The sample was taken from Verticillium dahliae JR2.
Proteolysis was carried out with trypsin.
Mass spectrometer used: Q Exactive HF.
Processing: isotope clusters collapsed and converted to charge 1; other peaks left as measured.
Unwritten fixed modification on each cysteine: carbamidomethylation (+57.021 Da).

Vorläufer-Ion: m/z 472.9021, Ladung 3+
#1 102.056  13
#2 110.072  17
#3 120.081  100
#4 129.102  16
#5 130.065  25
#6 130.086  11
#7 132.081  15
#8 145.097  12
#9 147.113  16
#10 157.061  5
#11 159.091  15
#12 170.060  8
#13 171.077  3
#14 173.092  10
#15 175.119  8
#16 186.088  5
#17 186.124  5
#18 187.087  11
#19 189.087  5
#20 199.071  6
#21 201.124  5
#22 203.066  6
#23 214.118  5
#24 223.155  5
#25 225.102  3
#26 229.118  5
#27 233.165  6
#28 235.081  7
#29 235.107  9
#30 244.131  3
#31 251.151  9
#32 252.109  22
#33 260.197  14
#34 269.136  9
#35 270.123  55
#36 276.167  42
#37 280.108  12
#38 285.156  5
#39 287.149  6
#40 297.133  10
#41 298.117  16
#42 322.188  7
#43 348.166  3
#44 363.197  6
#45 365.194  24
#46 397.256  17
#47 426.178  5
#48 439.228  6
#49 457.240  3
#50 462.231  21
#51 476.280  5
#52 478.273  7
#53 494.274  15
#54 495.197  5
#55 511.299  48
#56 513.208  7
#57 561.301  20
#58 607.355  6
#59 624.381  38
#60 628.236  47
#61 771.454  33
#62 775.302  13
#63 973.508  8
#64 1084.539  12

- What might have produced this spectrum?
  #1 QWESDFLNHLK - near certain

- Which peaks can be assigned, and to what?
  147.113 [y1]; 260.197 [y2]; 397.256 [y3]; 511.299 [y4]; 624.381 [y5]; 771.454 [y6]; 973.508 [y8]; 129.102 [y1-H2O]; 130.086 [y1-NH3]; 494.274 [y4-NH3]; 607.355 [y5-NH3]; 1084.539 [y9-H2O]; 297.133 [b2-H2O]; 298.117 [b2-NH3]; 426.178 [b3-H2O]; 513.208 [b4-H2O]; 628.236 [b5-H2O]; 775.302 [b6-H2O]; 287.149 [a2]; 203.066 [internal SD]; 223.155 [internal HL-CO]; 251.151 [internal HL]; 252.109 [internal NH]; 365.194 [internal LNH]; 102.056 [imm. E]; 110.072 [imm. H]; 120.081 [imm. F]; 159.091 [imm. W]